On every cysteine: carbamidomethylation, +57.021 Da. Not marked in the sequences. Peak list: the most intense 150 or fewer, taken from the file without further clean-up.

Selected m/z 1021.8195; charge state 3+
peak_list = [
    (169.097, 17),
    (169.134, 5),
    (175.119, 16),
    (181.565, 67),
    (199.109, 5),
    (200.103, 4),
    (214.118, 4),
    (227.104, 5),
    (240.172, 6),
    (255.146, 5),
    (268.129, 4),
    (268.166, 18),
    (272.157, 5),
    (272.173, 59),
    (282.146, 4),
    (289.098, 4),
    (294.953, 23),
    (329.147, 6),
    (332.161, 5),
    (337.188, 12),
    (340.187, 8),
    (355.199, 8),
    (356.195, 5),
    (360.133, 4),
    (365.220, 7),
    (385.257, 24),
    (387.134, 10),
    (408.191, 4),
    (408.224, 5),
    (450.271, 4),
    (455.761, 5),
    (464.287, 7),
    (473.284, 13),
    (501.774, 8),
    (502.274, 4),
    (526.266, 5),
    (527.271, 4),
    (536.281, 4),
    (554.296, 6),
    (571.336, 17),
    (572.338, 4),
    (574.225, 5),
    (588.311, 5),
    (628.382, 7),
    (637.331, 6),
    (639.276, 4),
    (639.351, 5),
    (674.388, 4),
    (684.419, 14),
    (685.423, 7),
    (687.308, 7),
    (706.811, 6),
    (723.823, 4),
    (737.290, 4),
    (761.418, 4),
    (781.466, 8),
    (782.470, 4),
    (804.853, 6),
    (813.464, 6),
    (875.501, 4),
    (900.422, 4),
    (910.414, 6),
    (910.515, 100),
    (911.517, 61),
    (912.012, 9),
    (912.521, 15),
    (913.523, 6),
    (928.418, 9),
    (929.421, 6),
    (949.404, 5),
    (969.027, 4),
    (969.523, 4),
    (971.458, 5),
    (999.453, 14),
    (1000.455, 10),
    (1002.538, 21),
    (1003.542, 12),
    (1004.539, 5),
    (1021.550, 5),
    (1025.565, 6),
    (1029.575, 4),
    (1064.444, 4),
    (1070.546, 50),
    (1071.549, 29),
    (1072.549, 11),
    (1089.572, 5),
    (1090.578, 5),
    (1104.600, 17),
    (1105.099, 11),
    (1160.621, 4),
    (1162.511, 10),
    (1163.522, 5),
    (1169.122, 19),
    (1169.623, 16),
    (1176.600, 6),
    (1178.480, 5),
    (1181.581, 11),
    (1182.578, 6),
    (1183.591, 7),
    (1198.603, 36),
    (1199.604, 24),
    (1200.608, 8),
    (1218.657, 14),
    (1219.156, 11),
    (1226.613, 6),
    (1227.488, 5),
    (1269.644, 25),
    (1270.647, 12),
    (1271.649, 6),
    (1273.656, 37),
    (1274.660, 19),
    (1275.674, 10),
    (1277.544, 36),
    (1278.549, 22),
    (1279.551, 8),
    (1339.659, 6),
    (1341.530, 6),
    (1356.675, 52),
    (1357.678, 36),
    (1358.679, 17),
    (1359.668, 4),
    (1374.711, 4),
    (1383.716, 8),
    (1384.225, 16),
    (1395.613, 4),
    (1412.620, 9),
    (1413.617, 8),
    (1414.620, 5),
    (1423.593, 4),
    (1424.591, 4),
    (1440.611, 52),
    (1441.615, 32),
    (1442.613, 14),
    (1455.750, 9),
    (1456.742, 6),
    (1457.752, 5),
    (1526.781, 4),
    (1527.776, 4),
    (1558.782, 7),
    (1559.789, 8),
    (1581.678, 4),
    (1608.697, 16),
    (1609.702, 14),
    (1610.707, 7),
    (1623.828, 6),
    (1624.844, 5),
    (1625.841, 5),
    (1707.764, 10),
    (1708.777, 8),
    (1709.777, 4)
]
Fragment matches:
  169.097 int. PA
  175.119 y(1)
  199.109 int. PE-CO
  200.103 int. AQ
  214.118 b(2)
  227.104 int. PE
  255.146 y(2)-NH3
  268.166 int. PAV
  272.173 y(2)
  289.098 int. QC
  329.147 b(3)
  332.161 int. YPA
  340.187 int. PEL
  355.199 int. PAVS
  360.133 int. AQC
  385.257 y(3)
  387.134 int. CPE
  455.761 y(7)^2+
  526.266 int. PELW
  554.296 int. PAVSAQ
  571.336 y(4)
  572.338 y(4) M+1
  639.276 b(11)^2+
  639.351 int. PELWI
  684.419 y(5)
  685.423 y(5) M+1
  804.853 b(14)^2+
  813.464 y(6)
  900.422 a(8)
  910.414 b(8)-H2O
  910.515 y(7)
  911.517 y(7) M+1
  912.521 y(7) M+2
  913.523 y(7) M+3
  928.418 b(8)
  929.421 b(8) M+1
  971.458 a(9)
  999.453 b(9)
  1000.455 b(9) M+1
  1070.546 y(8)
  1071.549 y(8) M+1
  1072.549 y(8) M+2
  1162.511 b(10)
  1163.522 b(10) M+1
  1181.581 y(9)-NH3
  1182.578 y(9)-NH3 M+1
  1183.591 y(9)-NH3 M+2
  1198.603 y(9)
  1199.604 y(9) M+1
  1200.608 y(9) M+2
  1269.644 y(10)
  1270.647 y(10) M+1
  1271.649 y(10) M+2
  1277.544 b(11)
  1278.549 b(11) M+1
  1279.551 b(11) M+2
  1339.659 y(11)-NH3
  1356.675 y(11)
  1357.678 y(11) M+1
  1358.679 y(11) M+2
  1412.620 a(12)
  1413.617 a(12) M+1
  1414.620 a(12) M+2
  1423.593 b(12)-NH3
  1424.591 b(12)-NH3 M+1
  1440.611 b(12)
  1441.615 b(12) M+1
  1442.613 b(12) M+2
  1455.750 y(12)
  1456.742 y(12) M+1
  1457.752 y(12) M+2
  1526.781 y(13)
  1527.776 y(13) M+1
  1608.697 b(14)
  1609.702 b(14) M+1
  1610.707 b(14) M+2
  1623.828 y(14)
  1624.844 y(14) M+1
  1625.841 y(14) M+2
  1707.764 b(15)
  1708.777 b(15) M+1
  1709.777 b(15) M+2
Matches:
#1 VNDFDISHAYDYPAVSAQCPELWIPR, probability 0.99
Modified residues: only the fixed ones
Formula: C139H199N35O42S
Matched intensity: 66%
Backbone bonds with an ion: 20 of 25
Residues the ladder does not order: V1-N2, F4-H8

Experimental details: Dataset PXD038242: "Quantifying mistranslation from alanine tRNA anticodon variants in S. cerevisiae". The sample was taken from Saccharomyces cerevisiae. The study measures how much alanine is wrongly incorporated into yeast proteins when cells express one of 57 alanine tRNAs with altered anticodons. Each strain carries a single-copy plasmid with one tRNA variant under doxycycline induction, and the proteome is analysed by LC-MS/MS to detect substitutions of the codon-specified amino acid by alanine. Sample details: material: cells; medium: medium lacking leucine and uracil. Protein cleavage by trypsin. Fragmentation by HCD; spectra measured on Orbitrap Eclipse.